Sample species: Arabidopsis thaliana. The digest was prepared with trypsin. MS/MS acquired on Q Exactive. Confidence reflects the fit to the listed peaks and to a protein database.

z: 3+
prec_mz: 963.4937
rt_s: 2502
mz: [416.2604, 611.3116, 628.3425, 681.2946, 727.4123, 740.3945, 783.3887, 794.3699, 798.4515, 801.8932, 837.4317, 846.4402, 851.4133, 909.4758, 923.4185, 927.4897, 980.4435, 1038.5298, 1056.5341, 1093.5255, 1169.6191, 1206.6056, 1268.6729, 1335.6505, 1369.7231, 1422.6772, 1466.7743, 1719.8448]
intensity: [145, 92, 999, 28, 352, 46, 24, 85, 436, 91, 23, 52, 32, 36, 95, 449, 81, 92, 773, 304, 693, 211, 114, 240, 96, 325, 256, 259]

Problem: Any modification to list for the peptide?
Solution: No, none to report.

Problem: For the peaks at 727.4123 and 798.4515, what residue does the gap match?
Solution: The gap amounts to 71.0392; the matching residue is alanine (A) at residue mass 71.0371.

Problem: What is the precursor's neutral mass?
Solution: Neutral mass = 3 × (m/z − 1.00728) = 2887.459 Da.

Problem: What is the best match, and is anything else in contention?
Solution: MKEEYLEGLLESPTVIEEAVPDQLR (confidence 0.99)

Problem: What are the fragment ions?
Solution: 416.2604 (y3) | 611.3116 (y5-NH3) | 628.3425 (y5) | 681.2946 (b5) | 727.4123 (y6) | 794.3699 (b6) | 798.4515 (y7) | 801.8932 (b14-H2O^2) | 851.4133 (b15-H2O^2) | 909.4758 (y8-H2O) | 923.4185 (b7) | 927.4897 (y8) | 980.4435 (b8) | 1038.5298 (y9-H2O) | 1056.5341 (y9) | 1093.5255 (b9) | 1169.6191 (y10) | 1206.6056 (b10) | 1268.6729 (y11) | 1335.6505 (b11) | 1369.7231 (y12) | 1422.6772 (b12) | 1466.7743 (y13) | 1719.8448 (b15)

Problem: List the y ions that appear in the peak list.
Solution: y3, y5, y6, y7, y8, y9, y10, y11, y12 and y13.